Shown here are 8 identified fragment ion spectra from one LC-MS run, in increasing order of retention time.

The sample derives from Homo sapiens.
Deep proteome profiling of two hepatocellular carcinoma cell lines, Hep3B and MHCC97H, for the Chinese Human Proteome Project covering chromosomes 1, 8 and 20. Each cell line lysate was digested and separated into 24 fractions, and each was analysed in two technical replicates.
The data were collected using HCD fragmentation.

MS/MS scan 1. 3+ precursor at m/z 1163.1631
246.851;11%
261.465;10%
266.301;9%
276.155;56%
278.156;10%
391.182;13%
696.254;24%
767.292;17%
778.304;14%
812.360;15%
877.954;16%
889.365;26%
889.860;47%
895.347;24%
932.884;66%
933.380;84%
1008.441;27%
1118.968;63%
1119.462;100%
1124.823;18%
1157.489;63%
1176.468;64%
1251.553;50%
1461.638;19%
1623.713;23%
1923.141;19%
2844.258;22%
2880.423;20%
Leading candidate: DAENHEAQLKN[Deamidated]GSLDSPGKQDTEEDEEEDEK (prob. 0.90)
Error: +0.2 ppm
Fragment annotation:
y2: 276.155
y3: 391.182
y6: 778.304
y15^2+: 889.365
y16^2+: 932.884
y20^2+: 1118.968
y21^2+: 1176.468
b6: 696.254
b7: 767.292
b8: 895.347
b9: 1008.441
b11: 1251.553
b15: 1623.713
b15^2+: 812.360
p-17^3+: 1157.489
y15^2+ isotope: 889.860
y16^2+ isotope: 933.380
y20^2+ isotope: 1119.462

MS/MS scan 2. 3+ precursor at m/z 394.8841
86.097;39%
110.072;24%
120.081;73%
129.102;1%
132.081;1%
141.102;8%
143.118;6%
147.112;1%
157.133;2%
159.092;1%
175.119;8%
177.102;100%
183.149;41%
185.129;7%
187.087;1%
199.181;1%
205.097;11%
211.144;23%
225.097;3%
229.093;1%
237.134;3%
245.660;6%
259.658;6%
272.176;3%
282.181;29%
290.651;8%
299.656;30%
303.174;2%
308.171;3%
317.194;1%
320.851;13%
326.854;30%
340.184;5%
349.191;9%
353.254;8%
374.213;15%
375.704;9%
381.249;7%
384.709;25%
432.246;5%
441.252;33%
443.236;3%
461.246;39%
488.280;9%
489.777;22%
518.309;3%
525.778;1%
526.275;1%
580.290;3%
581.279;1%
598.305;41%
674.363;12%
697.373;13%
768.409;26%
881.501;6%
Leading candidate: GFPLAVHSGAAR (prob. 0.99)
Error: -0.1 ppm
Fragment annotation:
y1: 175.119
y3: 317.194
y4: 374.213
y5: 461.246
y6: 598.305
y6^2+: 299.656
y7: 697.373
y7^2+: 349.191
y8: 768.409
y8^2+: 384.709
y9: 881.501
y9^2+: 441.252
y10^2+: 489.777
y10^3+: 326.854
b2: 205.097
y5-18: 443.236
y6-18: 580.290
y6-17: 581.279
y6-18^2+: 290.651
y7-18^2+: 340.184
y8-18^2+: 375.704
y9-18^2+: 432.246
b2-18: 187.087
a2: 177.102
int(LA-28): 157.133
int(PL-28): 183.149
int(LA): 185.129
int(PL): 211.144
int(HS): 225.097
int(VH): 237.134
int(PLA): 282.181
int(AVH): 308.171
int(PLAV): 381.249
int(PLAVH): 518.309
immonium L/I: 86.097
immonium H: 110.072
immonium F: 120.081

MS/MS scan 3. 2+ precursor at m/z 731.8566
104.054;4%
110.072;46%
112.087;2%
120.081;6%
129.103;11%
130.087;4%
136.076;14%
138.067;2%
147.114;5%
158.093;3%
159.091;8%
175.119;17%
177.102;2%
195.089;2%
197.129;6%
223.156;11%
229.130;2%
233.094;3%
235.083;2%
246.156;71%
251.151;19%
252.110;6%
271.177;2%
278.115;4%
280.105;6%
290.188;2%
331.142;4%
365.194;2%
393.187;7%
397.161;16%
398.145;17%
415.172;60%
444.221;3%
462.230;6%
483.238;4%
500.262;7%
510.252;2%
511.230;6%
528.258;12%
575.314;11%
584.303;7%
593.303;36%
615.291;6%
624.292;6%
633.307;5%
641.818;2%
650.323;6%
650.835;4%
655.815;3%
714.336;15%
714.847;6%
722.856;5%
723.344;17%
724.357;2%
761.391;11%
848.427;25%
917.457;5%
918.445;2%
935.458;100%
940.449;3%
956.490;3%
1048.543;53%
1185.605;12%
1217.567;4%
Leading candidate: YNHLSSWLTDAR (prob. 0.99)
Error: -1.0 ppm
Fragment annotation:
y1: 175.119
y2: 246.156
y4: 462.230
y5: 575.314
y6: 761.391
y7: 848.427
y8: 935.458
y9: 1048.543
y10: 1185.605
y10^2+: 593.303
y11^2+: 650.323
b2: 278.115
b3: 415.172
b4: 528.258
b5: 615.291
b10: 1217.567
y1-17: 158.093
y2-17: 229.130
y4-18: 444.221
y8-18: 917.457
y10-18^2+: 584.303
y11-17^2+: 641.818
b3-18: 397.161
b3-17: 398.145
b4-18: 510.252
b4-17: 511.230
a4: 500.262
p-18^2+: 722.856
p-17^2+: 723.344
int(HL-28): 223.156
int(HL): 251.151
int(NH): 252.110
int(NHL): 365.194
immonium H: 110.072
immonium R-17: 112.087
immonium Y: 136.076
immonium W: 159.091

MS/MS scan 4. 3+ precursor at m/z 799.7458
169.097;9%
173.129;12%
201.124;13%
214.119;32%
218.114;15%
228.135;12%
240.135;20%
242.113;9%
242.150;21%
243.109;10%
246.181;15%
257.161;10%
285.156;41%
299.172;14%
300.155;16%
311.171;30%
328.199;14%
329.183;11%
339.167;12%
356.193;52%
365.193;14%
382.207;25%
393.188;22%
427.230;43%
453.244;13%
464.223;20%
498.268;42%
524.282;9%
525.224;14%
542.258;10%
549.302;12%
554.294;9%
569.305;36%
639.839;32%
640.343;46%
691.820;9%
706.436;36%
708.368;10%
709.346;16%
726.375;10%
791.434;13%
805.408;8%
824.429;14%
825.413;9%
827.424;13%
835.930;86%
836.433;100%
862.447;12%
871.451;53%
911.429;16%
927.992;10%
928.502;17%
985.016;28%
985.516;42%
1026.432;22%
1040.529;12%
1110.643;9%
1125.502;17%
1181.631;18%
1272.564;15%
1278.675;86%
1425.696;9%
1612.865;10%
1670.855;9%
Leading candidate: ADLQNLAPGTHPPFITFNSEVK isolated at M+1 (prob. 0.90)
Fragment annotation:
y2: 246.181
y10: 1181.631
y11: 1278.675
y11^2+: 639.839
y12^2+: 708.368
y15: 1670.855
y15^2+: 835.930
y16^2+: 871.451
y17^2+: 927.992
y18^2+: 985.016
b3: 300.155
b5: 542.258
b7: 726.375
y15-17^2+: 827.424
y19-17^2+: 1040.529
b7-17: 709.346
b9-18: 862.447
int(NLA): 299.172
int(LQN): 356.193
int(PGTH): 393.188
int(QNLA): 427.230
y11^2+ isotope: 640.343
y15^2+ isotope: 836.433
y17^2+ isotope: 928.502
y18^2+ isotope: 985.516

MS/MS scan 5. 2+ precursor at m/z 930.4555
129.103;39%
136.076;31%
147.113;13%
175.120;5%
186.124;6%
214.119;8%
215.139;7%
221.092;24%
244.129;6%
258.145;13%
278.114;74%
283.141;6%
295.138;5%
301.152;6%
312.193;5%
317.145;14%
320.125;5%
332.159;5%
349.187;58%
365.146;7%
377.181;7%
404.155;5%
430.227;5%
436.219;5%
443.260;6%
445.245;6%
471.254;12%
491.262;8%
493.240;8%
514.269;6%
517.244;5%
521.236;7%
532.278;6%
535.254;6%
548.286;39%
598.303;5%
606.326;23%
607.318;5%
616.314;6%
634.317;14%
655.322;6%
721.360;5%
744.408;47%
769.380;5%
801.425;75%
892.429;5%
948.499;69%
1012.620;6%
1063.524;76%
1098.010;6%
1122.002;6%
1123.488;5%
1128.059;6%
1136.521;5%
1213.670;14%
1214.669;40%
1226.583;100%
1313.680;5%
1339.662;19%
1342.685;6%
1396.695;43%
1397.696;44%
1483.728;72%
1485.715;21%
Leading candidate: YGGVSGLYDFGPVGC[Carbamidomethyl]ALK (prob. 0.99)
Error: +2.2 ppm
Fragment annotation:
y1: 147.113
y4: 491.262
y5: 548.286
y7: 744.408
y8: 801.425
y9: 948.499
y10: 1063.524
y11: 1226.583
y12: 1339.662
y13: 1396.695
y14: 1483.728
b2: 221.092
b3: 278.114
b4: 377.181
b6: 521.236
b7: 634.317
y1-18: 129.103
b7-18: 616.314
a4: 349.187
a6: 493.240
a7: 606.326
int(GGV): 214.119
int(GVS): 244.129
int(SGL): 258.145
int(GGVS): 301.152
int(DFG): 320.125
int(PVGC[Carbamidomethyl]AL): 598.303
immonium Y: 136.076
y13 isotope: 1397.696

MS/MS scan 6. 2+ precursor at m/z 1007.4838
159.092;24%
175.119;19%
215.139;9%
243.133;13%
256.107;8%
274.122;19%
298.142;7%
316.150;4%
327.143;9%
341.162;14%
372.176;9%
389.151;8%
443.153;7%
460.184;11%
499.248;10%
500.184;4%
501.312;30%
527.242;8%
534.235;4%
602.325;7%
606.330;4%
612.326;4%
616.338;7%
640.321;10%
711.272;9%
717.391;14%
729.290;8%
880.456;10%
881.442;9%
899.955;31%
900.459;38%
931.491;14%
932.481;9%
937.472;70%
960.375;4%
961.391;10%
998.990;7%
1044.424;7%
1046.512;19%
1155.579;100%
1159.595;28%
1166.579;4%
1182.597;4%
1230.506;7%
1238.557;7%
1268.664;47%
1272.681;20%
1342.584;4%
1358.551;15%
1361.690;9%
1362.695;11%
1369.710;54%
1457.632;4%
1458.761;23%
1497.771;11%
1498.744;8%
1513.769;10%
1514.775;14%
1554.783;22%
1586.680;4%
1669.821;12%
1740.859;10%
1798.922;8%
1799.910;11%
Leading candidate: WSADGQTLFAGYTDNLVR (prob. 0.99)
Error: -3.1 ppm
Fragment annotation:
y1: 175.119
y4: 501.312
y5: 616.338
y6: 717.391
y7: 880.456
y8: 937.472
y10: 1155.579
y11: 1268.664
y12: 1369.710
y13: 1497.771
y14: 1554.783
y15: 1669.821
y16: 1740.859
b2: 274.122
b4: 460.184
b2-18: 256.107
b3-18: 327.143
b7-17: 729.290
int(TL): 215.139
immonium W: 159.092

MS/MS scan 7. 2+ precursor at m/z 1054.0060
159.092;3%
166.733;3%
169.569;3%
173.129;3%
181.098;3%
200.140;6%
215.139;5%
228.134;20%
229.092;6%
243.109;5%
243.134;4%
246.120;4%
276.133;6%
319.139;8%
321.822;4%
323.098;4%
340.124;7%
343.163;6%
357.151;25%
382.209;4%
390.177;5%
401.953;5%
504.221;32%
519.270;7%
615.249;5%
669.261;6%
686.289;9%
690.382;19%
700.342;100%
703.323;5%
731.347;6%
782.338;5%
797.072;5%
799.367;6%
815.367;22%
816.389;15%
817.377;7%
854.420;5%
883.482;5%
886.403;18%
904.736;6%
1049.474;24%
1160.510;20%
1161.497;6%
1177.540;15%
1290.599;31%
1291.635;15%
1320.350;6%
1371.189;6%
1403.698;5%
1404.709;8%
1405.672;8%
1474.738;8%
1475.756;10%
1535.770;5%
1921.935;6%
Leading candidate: NNQFQALLQYADPVNAHY isolated at M+1 (prob. 0.90)
Fragment annotation:
y2: 319.139
y3: 390.177
y6: 700.342
y7: 815.367
y8: 886.403
y9: 1049.474
y10: 1177.540
y11: 1290.599
y12: 1403.698
y13: 1474.738
b2: 229.092
b3: 357.151
b4: 504.221
b6: 703.323
b7: 816.389
b11: 1291.635
y10-17: 1160.510
b3-17: 340.124
b5-17: 615.249
b6-17: 686.289
b7-17: 799.367
int(NQ): 243.109
int(QF): 276.133
int(PVNA): 382.209
int(PVNAH): 519.270
y12 isotope: 1404.709

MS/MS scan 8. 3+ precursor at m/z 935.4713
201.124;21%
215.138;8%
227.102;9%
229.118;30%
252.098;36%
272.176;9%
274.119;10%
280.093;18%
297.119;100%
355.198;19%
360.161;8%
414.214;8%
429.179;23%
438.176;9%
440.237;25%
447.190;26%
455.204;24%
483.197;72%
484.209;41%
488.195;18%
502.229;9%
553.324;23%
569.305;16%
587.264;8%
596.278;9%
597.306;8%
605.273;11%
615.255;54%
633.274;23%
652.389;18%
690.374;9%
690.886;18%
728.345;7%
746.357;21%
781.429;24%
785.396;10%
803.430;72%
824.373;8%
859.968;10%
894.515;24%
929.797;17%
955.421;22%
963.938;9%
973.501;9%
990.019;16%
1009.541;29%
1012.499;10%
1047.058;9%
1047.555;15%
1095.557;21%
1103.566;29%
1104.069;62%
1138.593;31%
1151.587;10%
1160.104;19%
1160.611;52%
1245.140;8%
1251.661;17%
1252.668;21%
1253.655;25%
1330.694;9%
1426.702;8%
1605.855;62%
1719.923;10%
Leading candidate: [Acetyl]-EQWLNNMQIPEKLEDLEVIQHR (prob. 0.99)
Error: -1.5 ppm
Fragment annotation:
y3: 440.237
y4: 553.324
y5: 652.389
y6: 781.429
y7: 894.515
y8: 1009.541
y9: 1138.593
y10: 1251.661
y11^2+: 690.374
y13: 1605.855
y13^2+: 803.430
y14^2+: 859.968
y18^2+: 1103.566
y19^2+: 1160.104
b16^2+: 1012.499
y19-17^2+: 1151.587
p-17^3+: 929.797
int(PEK): 355.198
int(WLN): 414.214
y18^2+ isotope: 1104.069
y19^2+ isotope: 1160.611
y10 isotope: 1252.668